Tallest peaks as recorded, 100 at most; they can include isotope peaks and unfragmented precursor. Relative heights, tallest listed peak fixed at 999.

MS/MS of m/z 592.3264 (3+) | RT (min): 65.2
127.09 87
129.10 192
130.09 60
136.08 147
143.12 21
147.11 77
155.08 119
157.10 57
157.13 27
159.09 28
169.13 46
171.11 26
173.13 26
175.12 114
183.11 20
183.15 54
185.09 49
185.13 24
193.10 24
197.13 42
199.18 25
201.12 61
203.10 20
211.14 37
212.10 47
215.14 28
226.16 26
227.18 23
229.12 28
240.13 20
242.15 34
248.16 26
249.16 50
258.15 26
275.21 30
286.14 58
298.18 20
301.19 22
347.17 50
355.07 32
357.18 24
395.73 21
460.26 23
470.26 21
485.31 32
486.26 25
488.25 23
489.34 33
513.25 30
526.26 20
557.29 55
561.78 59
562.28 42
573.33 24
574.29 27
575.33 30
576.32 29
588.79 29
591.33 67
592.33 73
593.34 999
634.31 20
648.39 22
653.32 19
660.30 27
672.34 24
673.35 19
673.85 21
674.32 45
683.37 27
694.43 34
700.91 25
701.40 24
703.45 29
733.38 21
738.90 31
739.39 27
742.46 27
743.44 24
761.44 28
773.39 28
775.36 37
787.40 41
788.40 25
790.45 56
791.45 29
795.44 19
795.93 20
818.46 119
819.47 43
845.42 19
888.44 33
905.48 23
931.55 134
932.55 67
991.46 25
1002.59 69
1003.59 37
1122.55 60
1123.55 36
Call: GPGYLGDIAIDDVTLKK
Confidence in the match: 99%
Modified residues: none
Share of listed intensity explained: 30%
Backbone bonds with an ion: 12 of 16
Measured neutral mass: 1773.957 Da
Interpreted peaks: [(147.11, "y1"), (275.21, "y2"), (489.34, "y4"), (703.45, "y6"), (818.46, "y7"), (931.55, "y8"), (1002.59, "y9"), (700.91, "y13++"), (155.08, "b2"), (212.10, "b3"), (488.25, "b5"), (660.30, "b7"), (773.39, "b8"), (129.10, "y1-H2O"), (130.09, "y1-NH3"), (127.09, "a2"), (460.26, "a5"), (286.14, "int LGD"), (357.18, "int GDIA"), (136.08, "imm(Y)"), (701.40, "y13++ isotope"), (819.47, "y7 isotope"), (932.55, "y8 isotope"), (1003.59, "y9 isotope")]

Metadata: Species listed for the study: Homo sapiens and Mus musculus. Conditions of this sample: strain: hiPSC-derived induced neurons; material: induced neurons; time: 3 weeks; extract: postsynaptic density fraction. The protease used was trypsin. Mass spectrometer: Q Exactive. Fragmentation method: HCD.